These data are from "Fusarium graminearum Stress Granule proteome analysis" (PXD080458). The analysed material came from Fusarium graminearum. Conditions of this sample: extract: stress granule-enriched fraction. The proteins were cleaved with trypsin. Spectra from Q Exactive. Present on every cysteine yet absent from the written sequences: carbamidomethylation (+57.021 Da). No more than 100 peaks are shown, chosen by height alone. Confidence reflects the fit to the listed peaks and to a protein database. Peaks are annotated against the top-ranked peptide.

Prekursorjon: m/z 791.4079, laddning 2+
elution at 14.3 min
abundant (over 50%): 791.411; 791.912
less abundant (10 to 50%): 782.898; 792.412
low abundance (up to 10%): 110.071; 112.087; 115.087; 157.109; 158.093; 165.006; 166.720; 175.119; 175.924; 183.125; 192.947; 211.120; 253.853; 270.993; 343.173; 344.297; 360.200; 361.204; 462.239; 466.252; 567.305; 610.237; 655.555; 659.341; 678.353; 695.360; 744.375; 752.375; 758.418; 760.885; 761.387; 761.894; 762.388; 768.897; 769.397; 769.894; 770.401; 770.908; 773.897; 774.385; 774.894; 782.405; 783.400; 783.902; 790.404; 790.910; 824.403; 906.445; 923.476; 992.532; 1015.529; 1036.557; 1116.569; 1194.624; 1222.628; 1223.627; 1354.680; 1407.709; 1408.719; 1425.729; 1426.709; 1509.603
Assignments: y1 = 175.119 | y3 = 360.200 | y6 = 659.341 | y7 = 758.418 | y9 = 1015.529 | y10 = 1116.569 | y12 = 1354.680 | y13 = 1425.729 | b4 = 466.252 | b5 = 567.305 | b6 = 695.360 | b7 = 824.403 | b8 = 923.476 | b8++ = 462.239 | b9 = 1036.557 | b11 = 1222.628 | b13 = 1407.709 | y1-H2O = 157.109 | y1-NH3 = 158.093 | y3-NH3 = 343.173 | b2-NH3 = 211.120 | b8-NH3 = 906.445 | a11 = 1194.624 | precursor-H2O++ = 782.405 | precursor-NH3++ = 782.898 | precursor++ = 791.411 | imm(H) = 110.071 | imm(R-NH3) = 112.087 | y3 iso1 = 361.204 | precursor-NH3++ iso1 = 783.400 | precursor-NH3++ iso2 = 783.902 | precursor++ iso1 = 791.912 | precursor++ iso2 = 792.412 | b11 iso1 = 1223.627 | b13 iso1 = 1408.719
Peptide: RATHTQEVLGEQGR
Estimated confidence: firm, 99%
Mods: none
Share of listed intensity explained: 91%
Taxon: Gibberella zeae
Neutral mass: 1580.801 Da
Order taken from the database: T3-H4, G10-E11, Q12-G13